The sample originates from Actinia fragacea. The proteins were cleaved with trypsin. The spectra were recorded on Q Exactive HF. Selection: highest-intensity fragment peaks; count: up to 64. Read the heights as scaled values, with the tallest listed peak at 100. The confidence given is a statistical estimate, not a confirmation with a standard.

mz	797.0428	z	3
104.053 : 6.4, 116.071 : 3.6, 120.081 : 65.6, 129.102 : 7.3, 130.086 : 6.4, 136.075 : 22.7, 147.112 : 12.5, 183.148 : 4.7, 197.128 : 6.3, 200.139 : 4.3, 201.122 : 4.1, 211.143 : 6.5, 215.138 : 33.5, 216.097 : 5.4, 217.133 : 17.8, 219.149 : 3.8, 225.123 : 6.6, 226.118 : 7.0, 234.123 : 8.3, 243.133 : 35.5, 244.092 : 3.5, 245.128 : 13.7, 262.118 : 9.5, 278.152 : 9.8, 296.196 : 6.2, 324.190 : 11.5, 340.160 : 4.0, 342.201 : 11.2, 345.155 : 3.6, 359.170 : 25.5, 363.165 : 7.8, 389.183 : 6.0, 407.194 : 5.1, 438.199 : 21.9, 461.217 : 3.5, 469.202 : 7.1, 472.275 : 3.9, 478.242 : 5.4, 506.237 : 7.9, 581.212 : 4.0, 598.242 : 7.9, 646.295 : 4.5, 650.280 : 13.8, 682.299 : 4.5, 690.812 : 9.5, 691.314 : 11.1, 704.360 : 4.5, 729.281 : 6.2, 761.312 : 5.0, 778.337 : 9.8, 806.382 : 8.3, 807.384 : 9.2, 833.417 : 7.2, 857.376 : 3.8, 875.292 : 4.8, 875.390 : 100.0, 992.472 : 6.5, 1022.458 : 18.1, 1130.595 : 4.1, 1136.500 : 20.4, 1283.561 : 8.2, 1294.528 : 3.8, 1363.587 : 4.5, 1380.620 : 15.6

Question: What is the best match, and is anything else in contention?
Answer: ELVFTNFGTPFNFPQNEEMK
Estimated probability: 99%

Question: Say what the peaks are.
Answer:
104.053	Imm-M
120.081	Imm-F
129.102	y1-H2O+
130.086	y1-NH3+
147.112	y1+
215.138	a2+
216.097	int. TN
217.133	int. PF-CO
225.123	b2-H2O+
226.118	int. PQ
234.123	int. NF-CO
243.133	b2+
244.092	int. NE
245.128	int. PF
262.118	int. NF
278.152	y2+
324.190	b3-H2O+
340.160	int. PQN
342.201	b3+
345.155	int. FTN-H2O
359.170	int. PFN
363.165	int. FTN
389.183	y3-H2O+
407.194	y3+
438.199	y7++
469.202	int. PQNE
506.237	int. PFNF
598.242	int. PQNEE
650.280	y5+
682.299	y11-NH3++
690.812	y11++
691.314	y11++ 13C
704.360	b6+
729.281	int. PQNEEM
761.312	y6-NH3+
778.337	y6+
833.417	b7-H2O+
857.376	y7-H2O+
875.390	y7+
992.472	b9-NH3+
1022.458	y8+
1136.500	y9+
1283.561	y10+
1363.587	y11-NH3+
1380.620	y11+